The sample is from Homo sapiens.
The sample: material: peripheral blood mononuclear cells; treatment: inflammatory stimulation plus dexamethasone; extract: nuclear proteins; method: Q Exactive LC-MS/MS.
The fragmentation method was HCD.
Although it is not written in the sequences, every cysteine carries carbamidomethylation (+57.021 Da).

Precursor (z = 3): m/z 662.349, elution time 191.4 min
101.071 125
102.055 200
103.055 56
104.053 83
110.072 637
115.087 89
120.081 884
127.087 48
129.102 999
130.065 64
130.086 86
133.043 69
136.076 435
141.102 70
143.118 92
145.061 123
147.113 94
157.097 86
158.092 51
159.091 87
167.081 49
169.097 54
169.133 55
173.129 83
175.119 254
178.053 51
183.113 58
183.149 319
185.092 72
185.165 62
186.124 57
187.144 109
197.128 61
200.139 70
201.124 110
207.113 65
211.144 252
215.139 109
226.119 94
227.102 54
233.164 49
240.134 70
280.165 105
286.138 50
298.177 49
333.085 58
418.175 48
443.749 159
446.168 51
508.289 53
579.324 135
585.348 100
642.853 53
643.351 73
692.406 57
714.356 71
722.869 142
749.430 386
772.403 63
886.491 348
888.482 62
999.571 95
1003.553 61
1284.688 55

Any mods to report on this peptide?
Yes: deamidation on N8.

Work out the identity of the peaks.
120.081 (Imm-F); 110.072 (Imm-H); 749.430 (y7); 886.491 (y8); 183.149 (internal PL-CO); 175.119 (y1); 211.144 (internal PL); 443.749 (y8++); 722.869 (y13++); 579.324 (y5); 145.061 (b2); 280.165 (internal SPL-H2O); 585.348 (y11++); 999.571 (y9); 157.097 (internal SP-CO); 643.351 (y12++ 13C); 185.092 (internal SP); 714.356 (y13-NH3++); 133.043 (Imm-C(cam)); 772.403 (y14++); 333.085 (internal CN(deam)G); 692.406 (y6); 1284.688 (y12); 508.289 (y4); 642.853 (y12++); 158.092 (y1-NH3); 446.168 (internal CN(deam)GL); 286.138 (internal N(deam)GL); 167.081 (internal SP-H2O); 298.177 (internal SPL)

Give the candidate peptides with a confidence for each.
1. SGSPLVCN(deam)GLIHGIASFVR | 99%

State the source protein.
Neutrophil elastase (ELANE, P08246), residues 202 to 220.

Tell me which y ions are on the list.
y1, y4, y5, y6, y7, y8, y9, y11, y12, y13 and y14.

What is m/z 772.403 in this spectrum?
At m/z 772.403: y14++, corresponding to the last 14 residues (VCNGLIHGIASFVR), charge 2+.

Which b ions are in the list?
b2.